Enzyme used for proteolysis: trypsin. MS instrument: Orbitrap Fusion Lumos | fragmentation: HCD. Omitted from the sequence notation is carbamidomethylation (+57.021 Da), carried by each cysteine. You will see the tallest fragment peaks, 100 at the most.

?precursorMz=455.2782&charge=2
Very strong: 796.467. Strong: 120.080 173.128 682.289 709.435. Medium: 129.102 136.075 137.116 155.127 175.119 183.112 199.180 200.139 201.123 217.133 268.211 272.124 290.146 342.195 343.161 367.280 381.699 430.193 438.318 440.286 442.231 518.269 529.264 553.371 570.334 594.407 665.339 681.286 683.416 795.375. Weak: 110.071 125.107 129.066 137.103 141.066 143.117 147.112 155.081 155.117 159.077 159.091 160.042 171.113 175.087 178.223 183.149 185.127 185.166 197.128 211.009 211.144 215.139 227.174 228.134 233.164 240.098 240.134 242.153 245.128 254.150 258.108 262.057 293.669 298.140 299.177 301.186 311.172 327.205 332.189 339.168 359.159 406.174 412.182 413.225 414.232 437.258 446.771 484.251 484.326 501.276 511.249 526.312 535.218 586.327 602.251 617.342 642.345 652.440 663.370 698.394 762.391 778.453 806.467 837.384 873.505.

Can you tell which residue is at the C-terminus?
Lysine [K].

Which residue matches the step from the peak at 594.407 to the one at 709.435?
Gap of 115.028 observed, consistent with residue mass 115.027 for aspartate (D).

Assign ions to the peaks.
137.116 -> y(1)-H2O, 155.127 -> y(1), 173.128 -> a(2), 183.112 -> b(2)-H2O, 201.123 -> b(2), 228.134 -> internal GVA, 268.211 -> y(2), 272.124 -> internal DGV, 298.140 -> b(3)-H2O, 327.205 -> internal GVAV, 343.161 -> internal DGVA, 359.159 -> internal SDGV, 367.280 -> y(3), 438.318 -> y(4), 446.771 -> precursor-NH3++, 594.407 -> y(6), 642.345 -> b(7), 709.435 -> y(7), 778.453 -> y(8)-H2O, 796.467 -> y(8)

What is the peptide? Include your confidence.
1) LSDGVAVLK[Label:13C(6)15N(2)] | 99%

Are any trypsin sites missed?
No missed cleavages.

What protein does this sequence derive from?
60 kDa heat shock protein, mitochondrial (HSPD1, P10809), residues 397 to 405.